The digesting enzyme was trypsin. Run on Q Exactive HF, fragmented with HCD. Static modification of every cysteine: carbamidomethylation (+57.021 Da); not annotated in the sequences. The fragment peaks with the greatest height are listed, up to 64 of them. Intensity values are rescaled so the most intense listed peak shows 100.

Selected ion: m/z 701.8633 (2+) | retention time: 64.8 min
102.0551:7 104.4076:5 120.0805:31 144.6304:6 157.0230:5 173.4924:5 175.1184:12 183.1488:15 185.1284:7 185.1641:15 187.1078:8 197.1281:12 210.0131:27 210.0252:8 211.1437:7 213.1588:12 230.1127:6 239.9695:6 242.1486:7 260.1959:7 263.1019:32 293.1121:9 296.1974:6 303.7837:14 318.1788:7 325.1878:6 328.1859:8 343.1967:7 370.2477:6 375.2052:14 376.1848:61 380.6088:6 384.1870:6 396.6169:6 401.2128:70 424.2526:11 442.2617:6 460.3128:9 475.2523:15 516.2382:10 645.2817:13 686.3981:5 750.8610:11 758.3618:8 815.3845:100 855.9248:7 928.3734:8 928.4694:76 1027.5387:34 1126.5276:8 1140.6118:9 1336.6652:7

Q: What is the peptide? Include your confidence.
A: FDIVLGIEDPER (0.99)

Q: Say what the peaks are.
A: 102.0551 [immonium E] | 120.0805 [immonium F] | 175.1184 [y1] | 185.1641 [int IV-CO] | 213.1588 [int IV] | 263.1019 [b2] | 328.1859 [int DIV] | 376.1848 [b3] | 384.1870 [y3-NH3] | 401.2128 [y3] | 475.2523 [b4] | 516.2382 [y4] | 645.2817 [y5] | 758.3618 [y6] | 815.3845 [y7] | 928.4694 [y8] | 1027.5387 [y9] | 1140.6118 [y10]